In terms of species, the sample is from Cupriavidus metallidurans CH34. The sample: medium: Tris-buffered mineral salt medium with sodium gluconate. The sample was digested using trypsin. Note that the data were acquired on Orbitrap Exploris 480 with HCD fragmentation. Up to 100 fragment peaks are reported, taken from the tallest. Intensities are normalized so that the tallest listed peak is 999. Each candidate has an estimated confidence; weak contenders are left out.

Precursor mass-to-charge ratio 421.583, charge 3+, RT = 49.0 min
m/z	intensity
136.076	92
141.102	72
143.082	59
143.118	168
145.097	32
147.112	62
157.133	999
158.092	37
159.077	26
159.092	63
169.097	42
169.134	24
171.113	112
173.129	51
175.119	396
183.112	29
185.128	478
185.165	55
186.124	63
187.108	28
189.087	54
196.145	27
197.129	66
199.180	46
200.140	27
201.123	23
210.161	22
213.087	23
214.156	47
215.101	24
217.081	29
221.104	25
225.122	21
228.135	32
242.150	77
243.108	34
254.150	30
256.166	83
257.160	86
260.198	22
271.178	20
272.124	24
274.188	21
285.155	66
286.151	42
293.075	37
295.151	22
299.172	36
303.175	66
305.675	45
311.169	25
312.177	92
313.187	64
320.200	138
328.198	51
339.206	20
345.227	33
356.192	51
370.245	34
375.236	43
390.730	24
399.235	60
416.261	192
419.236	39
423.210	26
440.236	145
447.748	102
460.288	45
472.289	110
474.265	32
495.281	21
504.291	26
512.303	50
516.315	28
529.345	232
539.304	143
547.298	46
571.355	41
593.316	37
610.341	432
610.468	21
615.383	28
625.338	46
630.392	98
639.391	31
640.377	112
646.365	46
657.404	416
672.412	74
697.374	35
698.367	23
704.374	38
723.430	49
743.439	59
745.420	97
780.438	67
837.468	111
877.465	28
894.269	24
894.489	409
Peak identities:
175.119  y1
312.177  y2
440.236  y3
539.304  y4
610.341  y5
305.675  y5++
723.430  y6
390.730  y7++
837.468  y8
419.236  y8++
894.489  y9
447.748  y9++
504.291  y10++
185.128  b2
256.166  b3
158.092  y1-NH3
295.151  y2-NH3
423.210  y3-NH3
593.316  y5-NH3
877.465  y9-NH3
157.133  a2
143.082  int. AA
143.118  int. LG-CO
171.113  int. LG
200.140  int. VQ-CO
228.135  int. VQ
242.150  int. ALG
285.155  int. LGGG
299.172  int. AVQ
313.187  int. AALG
Assignment: IAALGGGIAVQHR 99%
Modified residues: none; Molecular formula: C55H95N19O15; Intensity explained: 53%; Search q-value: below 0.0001; Protein: Amidohydrolase 3 domain-containing protein (Rmet_5313, Q1LCF4); Position in protein: 387-399; Measured neutral mass: 1261.727 Da